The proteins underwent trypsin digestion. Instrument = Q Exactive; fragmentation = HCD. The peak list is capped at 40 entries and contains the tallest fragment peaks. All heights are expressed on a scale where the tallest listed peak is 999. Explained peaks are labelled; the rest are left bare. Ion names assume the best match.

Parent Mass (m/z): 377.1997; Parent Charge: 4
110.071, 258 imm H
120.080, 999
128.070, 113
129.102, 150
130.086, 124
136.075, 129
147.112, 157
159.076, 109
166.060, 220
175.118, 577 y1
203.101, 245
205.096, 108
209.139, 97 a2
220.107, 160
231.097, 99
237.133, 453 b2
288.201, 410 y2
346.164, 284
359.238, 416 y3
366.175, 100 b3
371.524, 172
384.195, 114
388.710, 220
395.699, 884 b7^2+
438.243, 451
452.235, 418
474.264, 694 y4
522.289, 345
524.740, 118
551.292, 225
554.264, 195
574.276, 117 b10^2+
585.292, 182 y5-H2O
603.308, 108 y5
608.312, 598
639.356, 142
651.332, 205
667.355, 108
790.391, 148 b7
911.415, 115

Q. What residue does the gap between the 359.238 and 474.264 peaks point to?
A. Observed difference: 115.026. Matching residue: aspartate (D). Residue mass: 115.027.

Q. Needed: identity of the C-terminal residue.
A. R, that is, arginine.

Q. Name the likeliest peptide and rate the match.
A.
* VHEGRPNIEDAIR (very high, 99%)

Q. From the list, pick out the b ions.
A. b2, b3, b7 and b10.